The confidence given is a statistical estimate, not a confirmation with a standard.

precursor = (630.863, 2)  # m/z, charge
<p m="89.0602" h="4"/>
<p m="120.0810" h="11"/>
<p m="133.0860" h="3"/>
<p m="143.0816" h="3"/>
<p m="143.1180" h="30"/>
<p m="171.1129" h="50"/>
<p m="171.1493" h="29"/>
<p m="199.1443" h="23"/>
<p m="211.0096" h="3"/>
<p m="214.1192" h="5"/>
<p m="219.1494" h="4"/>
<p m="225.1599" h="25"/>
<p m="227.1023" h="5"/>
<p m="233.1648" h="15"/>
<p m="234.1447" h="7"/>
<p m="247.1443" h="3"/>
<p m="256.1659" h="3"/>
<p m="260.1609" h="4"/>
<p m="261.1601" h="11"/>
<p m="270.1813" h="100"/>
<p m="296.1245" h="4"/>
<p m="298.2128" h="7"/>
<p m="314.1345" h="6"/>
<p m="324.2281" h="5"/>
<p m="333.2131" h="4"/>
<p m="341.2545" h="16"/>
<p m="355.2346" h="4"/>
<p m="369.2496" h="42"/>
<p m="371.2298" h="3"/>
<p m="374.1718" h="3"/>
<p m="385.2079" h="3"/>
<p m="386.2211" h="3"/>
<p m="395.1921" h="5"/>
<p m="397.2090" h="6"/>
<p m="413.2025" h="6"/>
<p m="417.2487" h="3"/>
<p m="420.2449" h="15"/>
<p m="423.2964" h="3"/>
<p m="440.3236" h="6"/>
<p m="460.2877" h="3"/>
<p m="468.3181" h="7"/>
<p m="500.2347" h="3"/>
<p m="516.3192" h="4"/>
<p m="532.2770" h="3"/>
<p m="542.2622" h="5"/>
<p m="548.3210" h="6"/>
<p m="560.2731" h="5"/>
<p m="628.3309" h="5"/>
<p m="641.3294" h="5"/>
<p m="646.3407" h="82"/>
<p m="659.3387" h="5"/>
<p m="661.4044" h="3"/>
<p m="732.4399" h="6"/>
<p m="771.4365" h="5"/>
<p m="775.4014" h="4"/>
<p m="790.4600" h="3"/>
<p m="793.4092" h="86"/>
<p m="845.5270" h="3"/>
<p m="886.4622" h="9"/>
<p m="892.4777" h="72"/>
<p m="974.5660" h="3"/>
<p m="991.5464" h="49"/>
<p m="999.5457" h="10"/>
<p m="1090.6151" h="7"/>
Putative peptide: GLVVVFPESVSK
Match probability: 99%
PTMs: none | Cleavages seen: 8 of 11 | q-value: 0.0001 | From protein: Cyanophycin synthetase (cphA, P73833) | Organism: Synechocystis sp. | Measured neutral mass: 1259.711 Da
Labelled peaks:
y2	234.14
y3	333.21
y4	420.24
y6	646.34
y7	793.41
y7++	397.21
y8	892.48
y9	991.55
y10	1090.62
b2	171.11
b3	270.18
b4	369.25
b5	468.32
y6-H2O	628.33
y7-H2O	775.40
a2	143.12
a4	341.25
a5	440.32
int VV-CO	171.15
int VV	199.14
int VF-CO	219.15
int PE	227.10
int VF	247.14
int PES-H2O	296.12
int VVV	298.21
int PES	314.13
int FPE	374.17
int PESV	413.20
int PESVS	500.23
immonium F	120.08

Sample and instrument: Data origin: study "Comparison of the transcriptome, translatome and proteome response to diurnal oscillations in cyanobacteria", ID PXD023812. The sample was prepared from Synechocystis sp. PCC 6803 substr. GT-I. Conditions of this sample: strain: PCC 6803 substrain GT-I; material: cells; medium: BG-11; setting: turbidostat photobioreactor, artificial day-night light regime, 7% CO2. Proteolytic enzyme: trypsin. Instrument = Q Exactive HF; fragmentation = HCD.